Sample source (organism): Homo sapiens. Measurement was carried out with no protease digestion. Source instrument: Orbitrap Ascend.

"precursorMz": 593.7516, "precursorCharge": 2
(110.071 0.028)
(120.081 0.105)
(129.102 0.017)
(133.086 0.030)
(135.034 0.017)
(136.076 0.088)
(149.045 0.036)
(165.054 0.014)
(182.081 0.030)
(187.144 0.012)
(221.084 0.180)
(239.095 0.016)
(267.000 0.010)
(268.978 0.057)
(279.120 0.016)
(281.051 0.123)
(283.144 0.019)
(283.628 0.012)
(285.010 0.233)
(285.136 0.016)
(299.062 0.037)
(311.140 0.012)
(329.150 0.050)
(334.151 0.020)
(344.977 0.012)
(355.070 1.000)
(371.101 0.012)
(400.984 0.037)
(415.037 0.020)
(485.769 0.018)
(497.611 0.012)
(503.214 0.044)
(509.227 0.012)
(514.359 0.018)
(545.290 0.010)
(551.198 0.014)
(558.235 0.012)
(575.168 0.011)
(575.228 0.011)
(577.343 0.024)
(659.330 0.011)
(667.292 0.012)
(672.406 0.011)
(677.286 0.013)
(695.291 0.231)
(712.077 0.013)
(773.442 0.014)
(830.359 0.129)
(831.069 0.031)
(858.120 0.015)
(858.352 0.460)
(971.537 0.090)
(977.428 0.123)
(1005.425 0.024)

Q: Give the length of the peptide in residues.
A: 9 residues long.

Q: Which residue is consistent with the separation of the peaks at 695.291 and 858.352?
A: Here the gap is 163.061, a match for tyrosine (Y) with its residue mass of 163.063.

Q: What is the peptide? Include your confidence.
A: HFSHGEYFY [very strong, 99%]

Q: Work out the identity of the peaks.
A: imm. H at 110.071 | imm. F at 120.081 | imm. Y at 136.076 | y1+ at 182.081 | b5++ at 283.628 | b2+ at 285.136 | y2-H2O+ at 311.140 | y2+ at 329.150 | b8++ at 503.214 | b4+ at 509.227 | a6+ at 667.292 | b6-H2O+ at 677.286 | b6+ at 695.291 | a7+ at 830.359 | b7+ at 858.352 | a8+ at 977.428 | b8+ at 1005.425

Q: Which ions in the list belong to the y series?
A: y1 and y2.